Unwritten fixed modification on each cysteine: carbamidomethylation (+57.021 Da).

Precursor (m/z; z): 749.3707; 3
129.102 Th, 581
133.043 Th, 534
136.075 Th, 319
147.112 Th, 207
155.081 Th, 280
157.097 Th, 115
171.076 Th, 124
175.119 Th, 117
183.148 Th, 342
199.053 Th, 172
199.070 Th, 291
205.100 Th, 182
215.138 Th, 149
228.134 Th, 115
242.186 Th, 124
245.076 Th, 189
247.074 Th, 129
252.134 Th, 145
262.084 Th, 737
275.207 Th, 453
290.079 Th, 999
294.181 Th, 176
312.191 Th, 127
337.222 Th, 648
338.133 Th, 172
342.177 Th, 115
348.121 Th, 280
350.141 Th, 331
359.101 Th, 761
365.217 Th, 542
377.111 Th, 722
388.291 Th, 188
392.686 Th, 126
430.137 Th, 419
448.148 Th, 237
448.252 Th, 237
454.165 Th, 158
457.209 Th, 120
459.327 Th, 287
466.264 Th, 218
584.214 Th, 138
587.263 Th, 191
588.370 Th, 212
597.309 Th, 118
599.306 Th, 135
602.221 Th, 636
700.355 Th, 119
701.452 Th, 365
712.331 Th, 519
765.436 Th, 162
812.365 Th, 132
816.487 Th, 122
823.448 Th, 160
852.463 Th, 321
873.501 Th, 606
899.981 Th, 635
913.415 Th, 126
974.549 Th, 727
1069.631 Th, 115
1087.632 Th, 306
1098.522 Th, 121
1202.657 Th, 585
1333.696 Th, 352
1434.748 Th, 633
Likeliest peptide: CESAPGPITMDLTGDLEALKK, probability 0.99
Formula: C95H160N24O34S2; Calculated monoisotopic mass: 2245.0970 Da; Error: -3.0 ppm; Share of listed intensity explained: 71%; Backbone bonds with an ion: 17 of 20; Organism: Homo sapiens; Measured neutral mass: 2245.090 Da; Order not shown by the fragments: C1-E2, P5-G6, P7-I8
Annotated peaks:
y1-H2O: 129.102
a1: 133.043
y1: 147.112
int. PG: 155.081
int. IT: 215.138
int. LK: 242.186
int. MD: 247.074
int. PGP: 252.134
a2: 262.084
y2: 275.207
b2: 290.079
int. PIT-H2O: 294.181
int. PIT: 312.191
int. TMD: 348.121
b3-H2O: 359.101
int. PGPI: 365.217
b3: 377.111
y3: 388.291
b4-H2O: 430.137
b4: 448.148
y4: 459.327
int. PGPIT: 466.264
b6-H2O: 584.214
y5: 588.370
int. PGPITM: 597.309
b6: 602.221
y6: 701.452
b8: 812.365
y7: 816.487
y8: 873.501
y17^2: 899.981
y9: 974.549
y10-H2O: 1069.631
y10: 1087.632
y11: 1202.657
y12: 1333.696
y13: 1434.748

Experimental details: Taxon: Homo sapiens. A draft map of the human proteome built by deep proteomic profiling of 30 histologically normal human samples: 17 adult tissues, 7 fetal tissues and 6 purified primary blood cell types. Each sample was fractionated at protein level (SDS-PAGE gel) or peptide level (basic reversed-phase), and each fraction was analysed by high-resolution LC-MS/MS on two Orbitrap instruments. Sample conditions: clinical group: histologically normal; time: adult; material: monocytes; extract: basic reversed-phase peptide fractionation; method: basic reversed-phase fractionation, LTQ Orbitrap Elite; fraction: 13. The data were collected using HCD fragmentation.